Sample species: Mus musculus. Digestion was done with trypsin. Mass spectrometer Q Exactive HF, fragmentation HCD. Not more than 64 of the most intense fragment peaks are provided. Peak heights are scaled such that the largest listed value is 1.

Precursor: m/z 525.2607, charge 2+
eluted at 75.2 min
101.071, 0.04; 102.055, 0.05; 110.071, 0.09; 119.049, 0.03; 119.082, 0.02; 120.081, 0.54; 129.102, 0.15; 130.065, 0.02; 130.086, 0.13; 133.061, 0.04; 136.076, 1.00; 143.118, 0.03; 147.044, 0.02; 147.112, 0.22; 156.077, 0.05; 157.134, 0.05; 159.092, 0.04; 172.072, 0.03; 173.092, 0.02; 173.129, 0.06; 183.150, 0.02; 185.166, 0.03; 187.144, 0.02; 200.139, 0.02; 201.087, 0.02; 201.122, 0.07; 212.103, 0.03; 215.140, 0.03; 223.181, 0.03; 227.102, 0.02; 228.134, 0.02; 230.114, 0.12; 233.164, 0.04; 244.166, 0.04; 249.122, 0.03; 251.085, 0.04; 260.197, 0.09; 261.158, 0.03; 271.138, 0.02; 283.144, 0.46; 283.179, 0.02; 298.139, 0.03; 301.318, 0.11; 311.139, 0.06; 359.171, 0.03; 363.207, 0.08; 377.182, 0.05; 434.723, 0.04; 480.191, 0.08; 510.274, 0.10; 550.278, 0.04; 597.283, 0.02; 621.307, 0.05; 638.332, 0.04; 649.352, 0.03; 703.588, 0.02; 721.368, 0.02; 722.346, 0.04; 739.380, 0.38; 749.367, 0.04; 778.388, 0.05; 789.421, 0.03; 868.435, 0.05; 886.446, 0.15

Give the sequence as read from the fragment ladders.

In neutral form, the 2+ precursor at m/z 525.2607 has a mass of 1048.507 Da.

The y series goes from the C-terminus, and its starting value is water plus a proton (19.018):
y1 147.112: +128.094 = K
y2 260.197: +113.085 = L/I
y3 363.207: +103.010 = C
y4 510.274: +147.067 = F
y5 638.332: +128.058 = Q
y6 739.380: +101.048 = T
y7 886.446: +147.066 = F
End of the y ladder to MH+: 163.07 = Y

The assignment is YFTQFCIK, and calculation gives its mass as 1048.505 Da. Note that the steps do not separate L from I.

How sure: 0.99
Fragment ions:
| m/z | ion |
|---|---|
| 147.11 | y1 |
| 260.20 | y2 |
| 363.21 | y3 |
| 510.27 | y4 |
| 638.33 | y5 |
| 739.38 | y6 |
| 886.45 | y7 |
| 311.14 | b2 |
| 129.10 | y1-H2O |
| 130.09 | y1-NH3 |
| 621.31 | y5-NH3 |
| 721.37 | y6-H2O |
| 722.35 | y6-NH3 |
| 868.44 | y7-H2O |
| 434.72 | y7-H2O(2+) |
| 283.14 | a2 |
| 212.10 | internal TQ-H2O |
| 230.11 | internal TQ |
| 249.12 | internal FT |
| 251.09 | internal FC |
| 359.17 | internal FTQ-H2O |
| 377.18 | internal FTQ |
| 480.19 | internal TQFC |
| 101.07 | Q immonium |
| 120.08 | F immonium |
| 136.08 | Y immonium |